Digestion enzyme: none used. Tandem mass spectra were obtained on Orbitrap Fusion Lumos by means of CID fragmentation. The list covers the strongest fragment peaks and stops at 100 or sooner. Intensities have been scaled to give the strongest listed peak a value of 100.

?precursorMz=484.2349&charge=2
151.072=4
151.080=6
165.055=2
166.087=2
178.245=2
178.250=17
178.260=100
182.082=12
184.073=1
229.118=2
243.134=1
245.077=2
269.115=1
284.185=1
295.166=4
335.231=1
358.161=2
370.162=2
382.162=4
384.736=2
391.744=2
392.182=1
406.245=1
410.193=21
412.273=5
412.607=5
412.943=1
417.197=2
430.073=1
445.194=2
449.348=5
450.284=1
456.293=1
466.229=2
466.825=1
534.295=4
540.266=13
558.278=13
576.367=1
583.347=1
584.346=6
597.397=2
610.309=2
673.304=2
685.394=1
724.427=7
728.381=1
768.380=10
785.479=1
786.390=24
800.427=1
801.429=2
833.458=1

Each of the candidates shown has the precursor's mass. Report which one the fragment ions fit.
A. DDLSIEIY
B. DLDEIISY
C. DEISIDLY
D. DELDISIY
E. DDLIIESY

Pick C, DEISIDLY. Series b and y, matched ions: 4 for A, 4 for B, 10 for C, 7 for D and 3 for E.

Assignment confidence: 0.99
Ion assignments: 182.082 is y1 | 245.077 is b2 | 295.166 is y2 | 358.161 is b3 | 392.182 is y3-18 | 410.193 is y3 | 417.197 is a4 | 445.194 is b4 | 540.266 is b5-18 | 558.278 is b5 | 610.309 is y5 | 673.304 is b6 | 768.380 is b7-18 | 786.390 is b7